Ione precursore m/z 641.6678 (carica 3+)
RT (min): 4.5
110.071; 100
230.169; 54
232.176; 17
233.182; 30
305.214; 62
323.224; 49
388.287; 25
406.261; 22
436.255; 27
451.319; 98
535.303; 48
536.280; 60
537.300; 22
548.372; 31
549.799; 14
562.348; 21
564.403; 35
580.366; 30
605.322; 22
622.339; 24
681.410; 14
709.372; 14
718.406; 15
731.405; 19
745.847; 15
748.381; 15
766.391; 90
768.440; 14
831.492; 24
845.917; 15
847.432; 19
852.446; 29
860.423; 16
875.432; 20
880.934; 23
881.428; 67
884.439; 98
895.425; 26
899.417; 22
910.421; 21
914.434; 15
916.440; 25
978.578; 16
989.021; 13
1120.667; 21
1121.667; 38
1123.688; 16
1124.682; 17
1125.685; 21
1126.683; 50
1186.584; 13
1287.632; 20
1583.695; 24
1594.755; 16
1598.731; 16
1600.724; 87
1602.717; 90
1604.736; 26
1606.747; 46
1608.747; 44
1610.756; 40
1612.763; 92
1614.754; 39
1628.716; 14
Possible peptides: no confident match

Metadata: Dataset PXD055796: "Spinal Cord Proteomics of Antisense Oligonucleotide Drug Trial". Sample: Homo sapiens. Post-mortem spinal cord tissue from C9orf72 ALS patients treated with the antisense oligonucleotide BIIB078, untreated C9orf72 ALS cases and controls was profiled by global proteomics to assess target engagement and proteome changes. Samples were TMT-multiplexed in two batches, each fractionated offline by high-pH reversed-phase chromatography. Conditions of this sample: run type: fraction series; material: spinal cord tissue; extract: high-pH reversed-phase peptide fraction; fraction: 87. Proteolytic enzyme: trypsin. Fragmentation was carried out by HCD, with Orbitrap Astral as the instrument.